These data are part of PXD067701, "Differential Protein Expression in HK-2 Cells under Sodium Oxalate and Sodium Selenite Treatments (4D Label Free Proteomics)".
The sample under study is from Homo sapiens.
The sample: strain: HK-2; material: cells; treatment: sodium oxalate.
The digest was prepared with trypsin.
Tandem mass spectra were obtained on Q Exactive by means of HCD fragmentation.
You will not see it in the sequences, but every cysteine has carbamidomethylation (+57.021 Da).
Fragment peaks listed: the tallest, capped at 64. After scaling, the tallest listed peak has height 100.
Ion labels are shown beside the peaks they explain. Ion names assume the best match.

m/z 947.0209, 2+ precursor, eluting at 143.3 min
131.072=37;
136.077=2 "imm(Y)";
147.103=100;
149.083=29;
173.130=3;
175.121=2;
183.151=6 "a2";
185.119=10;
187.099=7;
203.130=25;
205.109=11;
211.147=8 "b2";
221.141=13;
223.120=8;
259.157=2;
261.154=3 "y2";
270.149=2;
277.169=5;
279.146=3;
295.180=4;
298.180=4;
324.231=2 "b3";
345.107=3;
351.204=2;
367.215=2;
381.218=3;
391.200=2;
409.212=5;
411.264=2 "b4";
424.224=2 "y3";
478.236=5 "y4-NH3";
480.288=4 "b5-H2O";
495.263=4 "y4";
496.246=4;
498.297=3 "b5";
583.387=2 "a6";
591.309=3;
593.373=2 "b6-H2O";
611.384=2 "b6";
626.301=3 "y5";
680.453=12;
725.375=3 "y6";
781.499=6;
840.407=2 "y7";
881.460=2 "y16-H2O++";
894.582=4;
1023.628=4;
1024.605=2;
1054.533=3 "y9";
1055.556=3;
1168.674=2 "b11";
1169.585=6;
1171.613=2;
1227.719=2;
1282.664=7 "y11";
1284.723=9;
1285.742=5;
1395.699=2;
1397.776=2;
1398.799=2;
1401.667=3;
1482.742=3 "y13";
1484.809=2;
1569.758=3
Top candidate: LPLSSILDTLDVMAYNK - very strong
Modifications: none
Formula: C85H141N19O27S
Theoretical neutral mass: 1891.9965 Da
Matched intensity: 16%
Bond coverage: 12 of 16
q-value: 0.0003
Protein match: Beta-hexosaminidase subunit alpha (HEXA, P06865)
Species: Homo sapiens